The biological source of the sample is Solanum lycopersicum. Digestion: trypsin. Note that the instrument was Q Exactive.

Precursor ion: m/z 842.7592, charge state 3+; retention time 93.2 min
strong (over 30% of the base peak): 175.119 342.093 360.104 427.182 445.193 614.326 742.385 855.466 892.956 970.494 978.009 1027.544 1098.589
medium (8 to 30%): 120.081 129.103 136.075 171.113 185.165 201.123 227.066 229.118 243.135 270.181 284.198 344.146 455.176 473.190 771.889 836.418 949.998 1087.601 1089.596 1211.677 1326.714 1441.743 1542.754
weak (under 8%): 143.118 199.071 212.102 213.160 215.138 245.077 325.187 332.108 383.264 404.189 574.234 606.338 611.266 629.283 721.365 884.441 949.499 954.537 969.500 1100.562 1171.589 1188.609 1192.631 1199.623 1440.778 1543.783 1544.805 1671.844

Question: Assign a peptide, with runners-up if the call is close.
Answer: EDDIVGILETDDIKDLQPLNDR 0.99

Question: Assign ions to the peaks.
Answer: 175.119 is y_1, 404.189 is y_3, 614.326 is y_5, 742.385 is y_6, 855.466 is y_7, 970.494 is y_8, 1098.589 is y_9, 1211.677 is y_10, 606.338 is y_10^2, 1326.714 is y_11, 1441.743 is y_12, 721.365 is y_12^2, 1542.754 is y_13, 771.889 is y_13^2, 1671.844 is y_14, 949.499 is y_16^2, 978.009 is y_17^2, 1027.544 is y_18^2, 245.077 is b_2, 360.104 is b_3, 473.190 is b_4, 629.283 is b_6, 836.418 is b_15^2, 892.956 is b_16^2, 969.500 is y_17-17^2, 227.066 is b_2-18, 342.093 is b_3-18, 455.176 is b_4-18, 611.266 is b_6-18, 884.441 is b_16-17^2, 332.108 is a_3, 445.193 is a_4, 143.118 is int(GI-28), 171.113 is int(GI), 185.165 is int(IV-28), 201.123 is int(DI-28), 213.160 is int(IV), 215.138 is int(LE-28), 229.118 is int(DI), 243.135 is int(LE), 270.181 is int(IVG), 284.198 is int(GIL), 325.187 is int(PLN), 344.146 is int(DDI), 383.264 is int(IVGI), 949.998 is y_16^2 isotope